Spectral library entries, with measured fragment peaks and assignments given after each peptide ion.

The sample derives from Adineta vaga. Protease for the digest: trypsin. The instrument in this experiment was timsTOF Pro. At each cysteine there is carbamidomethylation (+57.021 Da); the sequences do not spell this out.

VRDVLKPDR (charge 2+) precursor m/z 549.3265
210.127: 0.075
235.082: 0.078
301.136: 0.083
309.157: 0.076
310.177: 0.163
370.168: 0.098 <y3-NH3>
371.208: 0.169 <b3>
381.214: 0.106
382.209: 0.081
387.200: 0.398 <y3>
408.197: 0.084
453.238: 0.073 <b4-NH3>
453.257: 0.075 <b8-H2O++>
454.243: 0.089
454.269: 0.089 <int LKPD>
455.231: 0.070
464.242: 0.073
470.275: 0.088 <b4>
484.239: 0.070
492.278: 0.070
493.771: 0.083
499.785: 0.072 <y8++>
515.729: 0.252
519.234: 0.195
519.807: 0.073
520.234: 0.230
532.301: 0.136
539.747: 0.108
540.246: 0.113
540.320: 0.431 <p-H2O++>
540.816: 1.000 <p-NH3++>
542.259: 0.102
551.253: 0.286
566.329: 0.070 <b5-NH3>
577.335: 0.095
578.339: 0.106
583.355: 0.130 <b5>
600.384: 0.079
617.303: 0.121
628.379: 0.168 <y5>
647.279: 0.129
711.451: 0.237 <b6>
715.360: 0.092
716.361: 0.116
717.344: 0.147
719.374: 0.141
727.413: 0.098
727.446: 0.297 <y6>
734.310: 0.188
750.382: 0.130
751.349: 0.080
762.416: 0.172
763.422: 0.317
764.415: 0.087
786.386: 0.124
787.392: 0.170
805.345: 0.240
830.409: 0.098
842.473: 0.405 <y7>
851.548: 0.072
862.494: 0.079
923.527: 0.751 <b8>
933.400: 0.180
941.532: 0.108
P(correct): 0.99

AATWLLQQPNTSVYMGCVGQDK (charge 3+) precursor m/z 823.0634
243.140: 0.059
313.150: 0.062 <int PNT>
390.201: 0.098 <y3>
402.217: 0.044 <a4>
412.199: 0.136 <b4-H2O>
413.250: 0.045
430.210: 0.062 <b4>
447.180: 0.042
447.222: 0.352 <y4>
472.256: 0.110 <int ATWL>
481.243: 0.058
497.287: 0.067
499.260: 0.048
515.299: 0.088 <a5>
525.283: 0.090 <b5-H2O>
529.225: 0.098 <y9++>
543.295: 0.448 <b5>
546.285: 0.077 <y5>
547.297: 0.047
557.346: 0.044
581.310: 0.050
583.232: 0.047
585.337: 0.057
603.824: 0.048
608.291: 0.050
609.298: 0.052
620.280: 0.055
625.818: 0.072
638.292: 0.046
638.333: 0.048
638.369: 0.205 <b6-H2O>
638.829: 0.118
647.332: 0.157
656.381: 0.342 <b6>
662.316: 0.055 <int PNTSVY>
673.397: 0.051
696.872: 0.074
706.322: 0.216 <y6>
752.377: 0.057
763.341: 1.000 <y7>
766.427: 0.181 <b7-H2O>
767.019: 0.044
767.354: 0.086
769.338: 0.056 <y14-H2O++>
769.835: 0.071 <y14-NH3++>
770.420: 0.061
770.843: 0.081
778.344: 0.213 <y14++>
784.432: 0.214 <b7>
833.373: 0.117 <y15-H2O++>
833.854: 0.046 <y15-NH3++>
842.379: 0.075 <y15++>
850.466: 0.043
894.380: 0.572 <y8>
894.481: 0.067 <b8-H2O>
895.478: 0.075 <b8-NH3>
897.396: 0.067 <y16-H2O++>
912.492: 0.297 <b8>
1036.983: 0.044
1040.417: 0.053 <y9-NH3>
1057.444: 0.512 <y9>
1156.521: 0.144 <y10>
1243.547: 0.098 <y11>
1294.652: 0.074 <b12-NH3>
P(correct): 0.99

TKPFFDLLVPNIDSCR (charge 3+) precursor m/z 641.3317
298.103: 0.028
301.097: 0.031
411.232: 0.029
412.233: 0.030
422.183: 0.033 <y3>
422.677: 0.041
422.690: 0.043 <y7-NH3++>
431.198: 0.213 <y7++>
431.699: 0.221 <y7++ isotope>
432.211: 0.025
458.278: 0.027
468.272: 0.026
481.232: 0.030
481.770: 0.073 <b8++>
484.227: 0.030
497.729: 0.028
502.168: 0.026
507.228: 0.069 <int PFFD>
530.806: 0.027
537.209: 0.232 <y4>
537.231: 0.035
542.330: 0.028
559.959: 0.029
560.669: 0.036
563.296: 0.027
565.972: 0.025
585.590: 0.032
592.316: 0.042
620.307: 0.099 <int PFFDL>
621.324: 0.035
629.336: 0.032
645.857: 0.036
647.274: 0.031
650.292: 0.230 <y5>
651.309: 0.053
670.402: 0.025
687.346: 0.025
695.278: 0.025
695.299: 0.034
708.826: 0.027
721.409: 0.027
733.395: 0.147 <int PFFDLL>
736.372: 0.068 <b6>
747.311: 0.051 <y6-NH3>
762.405: 0.026
764.338: 0.196 <y6>
766.355: 0.031
792.408: 0.054
795.381: 0.027
815.531: 0.028
820.433: 0.025
822.448: 0.039
832.455: 0.117
833.441: 0.040
849.453: 0.236 <b7>
861.389: 1.000 <y7>
936.551: 0.026
960.453: 0.034 <y8>
961.466: 0.055
962.538: 0.346 <b8>
965.537: 0.036
1044.591: 0.032 <b9-NH3>
1061.601: 0.077 <b9>
1062.607: 0.087 <b9 isotope>
P(correct): 0.99